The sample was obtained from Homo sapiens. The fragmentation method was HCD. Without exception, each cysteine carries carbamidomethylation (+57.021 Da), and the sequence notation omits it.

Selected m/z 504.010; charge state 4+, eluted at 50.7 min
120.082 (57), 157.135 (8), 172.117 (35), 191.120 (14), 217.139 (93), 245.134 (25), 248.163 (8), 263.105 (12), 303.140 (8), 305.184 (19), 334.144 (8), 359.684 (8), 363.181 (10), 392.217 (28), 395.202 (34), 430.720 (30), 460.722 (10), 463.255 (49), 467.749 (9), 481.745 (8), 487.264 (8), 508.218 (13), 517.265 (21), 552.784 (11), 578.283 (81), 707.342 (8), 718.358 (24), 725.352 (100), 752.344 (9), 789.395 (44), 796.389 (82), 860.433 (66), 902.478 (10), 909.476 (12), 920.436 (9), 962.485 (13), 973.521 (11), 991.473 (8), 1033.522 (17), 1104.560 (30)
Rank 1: MIPAHDSPLAALAFDASGTK
Probability: 99%
PTMs: none
Chemical formula: C89H141N23O28S
Monoisotopic mass: 2012.0037 Da
Explained intensity: 68%
Bond coverage: 12 of 19
Protein match: WD repeat domain phosphoinositide-interacting protein 2 (WIPI2, Q9Y4P8)
Organism: Homo sapiens
Order taken from the database: M1-I2, P3-S7, P8-L9, T19-K20
Annotated peaks:
mz,ion
725.352,y7+
217.139,a2+
796.389,y8+
578.283,y6+
120.082,immonium F
463.255,y5+
1104.560,b11+
392.217,y4+
245.134,b2+
517.265,b10++
305.184,y3+
1033.522,b10+
508.218,PAHDS internal
962.485,b9+
909.476,y9+
263.105,FD internal
552.784,b11++
363.181,y7++
752.344,b7+
334.144,AFD internal
481.745,b9++
248.163,y2+
707.342,y7-H2O+